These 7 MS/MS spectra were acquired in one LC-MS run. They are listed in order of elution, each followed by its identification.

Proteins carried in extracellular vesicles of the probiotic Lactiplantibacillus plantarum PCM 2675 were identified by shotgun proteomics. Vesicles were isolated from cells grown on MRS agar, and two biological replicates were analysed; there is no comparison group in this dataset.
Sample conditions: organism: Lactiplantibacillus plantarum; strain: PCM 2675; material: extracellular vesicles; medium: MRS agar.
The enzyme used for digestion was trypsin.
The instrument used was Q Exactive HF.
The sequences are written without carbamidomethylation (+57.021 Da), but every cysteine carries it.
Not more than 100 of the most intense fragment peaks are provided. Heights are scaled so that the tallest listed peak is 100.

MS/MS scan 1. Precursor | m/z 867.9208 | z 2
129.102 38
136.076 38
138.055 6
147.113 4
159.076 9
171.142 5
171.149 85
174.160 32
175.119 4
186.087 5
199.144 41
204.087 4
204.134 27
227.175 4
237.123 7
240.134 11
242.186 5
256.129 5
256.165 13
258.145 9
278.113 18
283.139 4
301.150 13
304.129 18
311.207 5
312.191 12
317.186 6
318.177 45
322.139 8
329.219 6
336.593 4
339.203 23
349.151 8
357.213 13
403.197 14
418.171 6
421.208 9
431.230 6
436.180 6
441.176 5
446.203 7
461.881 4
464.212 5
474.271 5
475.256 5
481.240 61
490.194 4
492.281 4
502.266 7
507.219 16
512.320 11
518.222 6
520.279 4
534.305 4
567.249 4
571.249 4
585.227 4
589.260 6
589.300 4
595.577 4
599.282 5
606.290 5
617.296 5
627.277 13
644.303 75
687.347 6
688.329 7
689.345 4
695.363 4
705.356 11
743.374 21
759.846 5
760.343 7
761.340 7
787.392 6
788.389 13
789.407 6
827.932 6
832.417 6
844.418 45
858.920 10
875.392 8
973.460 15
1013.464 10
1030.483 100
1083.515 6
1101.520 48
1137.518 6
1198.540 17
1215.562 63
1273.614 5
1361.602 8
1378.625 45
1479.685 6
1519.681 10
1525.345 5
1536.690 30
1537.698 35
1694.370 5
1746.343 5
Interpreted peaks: 147.11 y1 +K, 204.13 y2 +G, 318.18 y3 +N, 481.24 y4 +Y, 644.30 y5 +Y, 743.37 y6 +V, 844.42 y7 +T, 973.46 y8 +E, 1030.48 y9 +G, 1101.52 y10 +A, 1215.56 y11 +N, 1378.63 y12 +Y, 1479.69 y13 +T, 1536.69 y14 +G, 199.14 b2 +VV, 256.17 b3 +G, 357.21 b4 +T, 520.28 b5 +Y, 705.36 b7 +NA, 129.10 y1-H2O, 301.15 y3-NH3, 464.21 y4-NH3, 627.28 y5-NH3, 1013.46 y9-NH3, 1083.52 y10-H2O, 1198.54 y11-NH3, 599.28 y11-H2O²⁺, 1361.60 y12-NH3, 1519.68 y14-NH3, 759.85 y14-H2O²⁺, 760.34 y14-NH3²⁺, 339.20 b4-H2O, 502.27 b5-H2O, 617.30 b6-NH3, 687.35 b7-H2O, 688.33 b7-NH3, 171.15 a2, 329.22 a4, 492.28 a5, 858.92 parent-H2O²⁺, 159.08 internal GT, 186.09 internal NA, 240.13 internal VGT-H2O, 258.15 internal VGT, 278.11 internal YN, 304.13 internal GTY-H2O, 322.14 internal GTY, 349.15 internal YNA, 421.21 internal VGTY, 436.18 internal GTYN, 441.18 internal YYN, 136.08 Imm-Y, 1537.70 y14 13C
Proposed peptide: VVGTYNAGETVYYNGK, probability 99%

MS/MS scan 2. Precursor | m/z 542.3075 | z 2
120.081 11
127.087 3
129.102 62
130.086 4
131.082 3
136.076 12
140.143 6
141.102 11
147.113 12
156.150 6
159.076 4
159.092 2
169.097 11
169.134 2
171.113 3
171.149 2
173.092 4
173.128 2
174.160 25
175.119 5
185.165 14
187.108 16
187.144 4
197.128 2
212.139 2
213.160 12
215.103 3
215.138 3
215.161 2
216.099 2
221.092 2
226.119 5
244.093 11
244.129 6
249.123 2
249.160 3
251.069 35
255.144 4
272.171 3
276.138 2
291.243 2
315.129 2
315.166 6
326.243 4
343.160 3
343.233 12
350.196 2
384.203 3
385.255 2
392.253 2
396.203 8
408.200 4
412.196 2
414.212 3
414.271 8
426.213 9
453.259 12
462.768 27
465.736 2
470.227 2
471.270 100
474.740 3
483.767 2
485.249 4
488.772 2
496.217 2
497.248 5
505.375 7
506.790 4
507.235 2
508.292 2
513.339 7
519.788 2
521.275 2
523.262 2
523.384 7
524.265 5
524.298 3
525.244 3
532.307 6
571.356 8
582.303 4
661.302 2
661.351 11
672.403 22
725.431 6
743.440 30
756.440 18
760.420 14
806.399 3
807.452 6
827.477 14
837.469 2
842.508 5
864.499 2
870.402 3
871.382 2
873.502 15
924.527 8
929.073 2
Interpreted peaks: 147.11 y1 +K, 343.23 y3 +PV, 414.27 y4 +A, 513.34 y5 +V, 756.44 y7 +GW, 827.48 y8 +A, 924.53 y9 +P, 462.77 y9²⁺, 159.08 b2 +GT, 129.10 y1-H2O, 130.09 y1-NH3, 131.08 a2, 159.09 Imm-W
Proposed peptide: GTPAGWVAPVK selected as M+1, probability 99%

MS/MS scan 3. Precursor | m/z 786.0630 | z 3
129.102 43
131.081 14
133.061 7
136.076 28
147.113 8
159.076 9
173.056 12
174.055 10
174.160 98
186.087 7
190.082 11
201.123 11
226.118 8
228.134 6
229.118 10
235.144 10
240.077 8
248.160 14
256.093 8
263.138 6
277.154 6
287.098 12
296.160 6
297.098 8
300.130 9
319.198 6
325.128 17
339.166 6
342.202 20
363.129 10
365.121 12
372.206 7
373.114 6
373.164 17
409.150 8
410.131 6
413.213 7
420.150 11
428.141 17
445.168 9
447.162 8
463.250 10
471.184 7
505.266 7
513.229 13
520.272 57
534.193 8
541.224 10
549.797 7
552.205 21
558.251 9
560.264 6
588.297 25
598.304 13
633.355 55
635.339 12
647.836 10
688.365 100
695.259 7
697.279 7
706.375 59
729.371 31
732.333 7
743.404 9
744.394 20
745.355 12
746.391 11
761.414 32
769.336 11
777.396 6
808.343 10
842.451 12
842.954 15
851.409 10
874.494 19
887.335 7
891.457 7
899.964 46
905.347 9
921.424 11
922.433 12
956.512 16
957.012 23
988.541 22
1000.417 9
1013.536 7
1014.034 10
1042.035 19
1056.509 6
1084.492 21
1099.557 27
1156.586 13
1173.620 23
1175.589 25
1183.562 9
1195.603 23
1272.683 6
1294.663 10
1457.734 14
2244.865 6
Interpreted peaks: 147.11 y1 +K, 248.16 y2 +T, 319.20 y3 +A, 463.25 y5 +GS, 520.27 y6 +G, 633.36 y7 +I, 761.41 y8 +Q, 874.49 y9 +L, 988.54 y10 +N, 1173.62 y12 +GQ, 1272.68 y13 +V, 899.96 y17²⁺, 956.51 y18²⁺ +I, 1013.54 y19²⁺ +N, 1042.04 y20²⁺ +G, 1099.56 y21²⁺ +D, 159.08 b2 +AS, 445.17 b5 +DGN, 558.25 b6 +I, 695.26 b7 +D(na), 808.34 b8 +L, 921.42 b9 +I, 1084.49 b10 +Y, 1183.56 b11 +V, 129.10 y1-H2O, 743.40 y8-H2O, 744.39 y8-NH3, 372.21 y8-H2O²⁺, 549.80 y11-H2O²⁺, 1156.59 y12-NH3, 891.46 y17-NH3²⁺, 256.09 b3-H2O, 428.14 b5-NH3, 541.22 b6-NH3, 131.08 a2, 228.13 internal IGG, 287.10 internal DGN, 300.13 internal GQN, 413.21 internal GQNL, 136.08 Imm-Y, 922.43 b9 13C, 957.01 y18²⁺ 13C, 1014.03 y19²⁺ 13C
Proposed peptide: ASDGNIDLIYVGQNLQIGGSATK and a sodium ion in place of a proton (+21.982 Da), position not fixed by the fragments, probability 90%

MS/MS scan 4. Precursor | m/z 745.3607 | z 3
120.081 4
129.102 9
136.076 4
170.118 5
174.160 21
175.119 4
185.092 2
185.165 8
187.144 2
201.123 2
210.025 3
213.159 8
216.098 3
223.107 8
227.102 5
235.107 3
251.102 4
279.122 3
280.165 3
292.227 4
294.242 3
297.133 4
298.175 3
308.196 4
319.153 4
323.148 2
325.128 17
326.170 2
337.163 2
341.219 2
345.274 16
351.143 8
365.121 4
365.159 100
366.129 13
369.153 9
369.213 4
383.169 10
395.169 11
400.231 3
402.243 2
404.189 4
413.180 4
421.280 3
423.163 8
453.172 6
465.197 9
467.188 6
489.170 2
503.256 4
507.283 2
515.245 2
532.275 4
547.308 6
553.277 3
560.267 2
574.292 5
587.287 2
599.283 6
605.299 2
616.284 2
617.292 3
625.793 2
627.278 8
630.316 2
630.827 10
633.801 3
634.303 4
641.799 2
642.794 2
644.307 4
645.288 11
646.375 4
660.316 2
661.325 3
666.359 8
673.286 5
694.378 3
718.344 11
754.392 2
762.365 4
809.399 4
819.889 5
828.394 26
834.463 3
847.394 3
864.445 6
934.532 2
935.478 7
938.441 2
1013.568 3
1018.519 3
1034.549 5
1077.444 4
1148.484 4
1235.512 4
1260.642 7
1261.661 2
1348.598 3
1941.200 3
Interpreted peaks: 175.12 y1 +R, 404.19 y3 +ND, 503.26 y4 +V, 574.29 y5 +A, 661.33 y6 +S, 718.34 y7 +G, 847.39 y8 +E, 1077.44 y10 +DD, 1148.48 y11 +A, 1235.51 y12 +S, 1348.60 y13 +L, 828.39 y16²⁺ +PPL, 251.10 b2 +SY, 366.13 b3 +D, 465.20 b4 +V, 819.89 y16-NH3²⁺, 560.27 b5-H2O, 223.11 a2, 216.10 internal GSA, 308.20 internal LPP, 421.28 internal LPPL, 136.08 Imm-Y
Proposed peptide: SYDVLPPLLSADDEGSAVNDR selected as M+1, probability 99%

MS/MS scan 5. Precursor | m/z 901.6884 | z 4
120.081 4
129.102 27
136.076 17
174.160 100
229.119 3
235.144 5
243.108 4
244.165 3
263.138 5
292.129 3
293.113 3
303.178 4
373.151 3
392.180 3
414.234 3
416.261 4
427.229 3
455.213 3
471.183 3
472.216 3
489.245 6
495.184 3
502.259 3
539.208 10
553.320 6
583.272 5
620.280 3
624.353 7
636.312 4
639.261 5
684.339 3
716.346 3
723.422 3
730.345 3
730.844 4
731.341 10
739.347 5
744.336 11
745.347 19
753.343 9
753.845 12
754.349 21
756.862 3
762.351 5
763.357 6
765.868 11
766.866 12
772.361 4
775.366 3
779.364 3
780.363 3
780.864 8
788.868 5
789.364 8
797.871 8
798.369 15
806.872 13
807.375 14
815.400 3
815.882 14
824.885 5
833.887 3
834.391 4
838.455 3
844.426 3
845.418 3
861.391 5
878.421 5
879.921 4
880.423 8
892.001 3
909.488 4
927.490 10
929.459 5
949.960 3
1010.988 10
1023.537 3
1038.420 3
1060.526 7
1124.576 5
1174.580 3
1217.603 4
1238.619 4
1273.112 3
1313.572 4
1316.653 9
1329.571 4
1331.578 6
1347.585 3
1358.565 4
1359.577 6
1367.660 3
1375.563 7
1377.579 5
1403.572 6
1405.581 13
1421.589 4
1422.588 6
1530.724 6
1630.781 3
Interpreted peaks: 303.18 y3 +AGR, 416.26 y4 +L, 553.32 y5 +H, 624.35 y6 +A, 723.42 y7 +V, 838.46 y8 +D, 909.49 y9 +A, 1023.54 y10 +N, 1124.58 y11 +T, 1238.62 y12 +N, 1367.66 y13 +E, 684.34 y13²⁺, 1530.72 y14 +Y, 765.87 y14²⁺, 815.40 y15²⁺ +V, 879.92 y16²⁺ +E, 929.46 y17²⁺ +V, 1010.99 y18²⁺ +Y, 1060.53 y19²⁺ +V, 1217.60 y23²⁺, 243.11 b2 +QN, 489.25 b4 +FV, 636.31 b5 +F, 878.42 b7 +NQ, 756.86 y14-H2O²⁺, 1273.11 y24-NH3²⁺, 373.15 b3-NH3, 472.22 b4-NH3, 861.39 b7-NH3, 392.18 internal YVE, 120.08 Imm-F, 136.08 Imm-Y, 880.42 y16²⁺ 13C
Proposed peptide: QNFVFNQYQSGGLVYVEVYENTNADVAHLAGR selected as M+1, probability 98%

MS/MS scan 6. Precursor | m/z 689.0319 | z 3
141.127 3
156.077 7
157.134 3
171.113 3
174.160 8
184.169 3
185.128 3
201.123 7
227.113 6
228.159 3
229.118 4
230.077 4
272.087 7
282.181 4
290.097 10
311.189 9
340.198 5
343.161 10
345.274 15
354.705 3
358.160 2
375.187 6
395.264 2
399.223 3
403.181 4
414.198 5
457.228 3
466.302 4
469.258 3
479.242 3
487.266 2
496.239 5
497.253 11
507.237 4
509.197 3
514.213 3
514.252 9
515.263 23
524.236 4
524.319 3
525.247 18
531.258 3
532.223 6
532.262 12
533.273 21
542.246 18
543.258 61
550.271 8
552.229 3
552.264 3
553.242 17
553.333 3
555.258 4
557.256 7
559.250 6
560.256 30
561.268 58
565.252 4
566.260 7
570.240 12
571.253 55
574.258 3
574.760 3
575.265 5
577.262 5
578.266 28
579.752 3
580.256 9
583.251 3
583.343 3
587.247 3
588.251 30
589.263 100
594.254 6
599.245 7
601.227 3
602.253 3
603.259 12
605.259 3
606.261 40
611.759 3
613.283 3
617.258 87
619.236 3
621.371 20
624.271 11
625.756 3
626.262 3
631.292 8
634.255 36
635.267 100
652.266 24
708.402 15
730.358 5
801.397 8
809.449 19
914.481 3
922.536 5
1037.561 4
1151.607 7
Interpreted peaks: 156.08 y1 +H, 227.11 y2 +A, 340.20 y3 +L, 524.32 y5 +AL, 621.37 y6 +P, 311.19 y6²⁺, 708.40 y7 +S, 354.71 y7²⁺, 809.45 y8 +T, 922.54 y9 +L, 1037.56 y10 +D, 1151.61 y11 +N, 290.10 b3 +SSD, 403.18 b4 +I, 532.22 b5 +E, 631.29 b6 +V, 730.36 b7 +V, 801.40 b8 +A, 914.48 b9 +I, 272.09 b3-H2O, 514.21 b5-H2O, 613.28 b6-H2O, 375.19 a4
Proposed peptide: SSDIEVVAINDLTSPALLAH, probability 90%

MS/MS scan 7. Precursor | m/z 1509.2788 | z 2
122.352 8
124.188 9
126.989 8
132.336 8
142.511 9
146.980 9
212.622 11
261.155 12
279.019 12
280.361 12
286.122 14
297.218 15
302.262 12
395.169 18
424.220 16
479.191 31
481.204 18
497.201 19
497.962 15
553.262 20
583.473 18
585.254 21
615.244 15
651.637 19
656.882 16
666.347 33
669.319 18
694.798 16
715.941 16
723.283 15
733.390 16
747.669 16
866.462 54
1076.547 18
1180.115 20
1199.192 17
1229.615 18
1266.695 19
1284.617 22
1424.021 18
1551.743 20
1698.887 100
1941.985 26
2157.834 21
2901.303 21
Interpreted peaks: 261.16 y2 +NK, 424.22 y3 +Y, 553.26 y4 +E, 666.35 y5 +I, 866.46 y7 +SI, 1266.70 y11, 1698.89 y15, 1229.62 b12-H2O
Proposed peptide: VASLLQQDGYATAPTYASSLISIIEYNK selected as M+1, probability 90%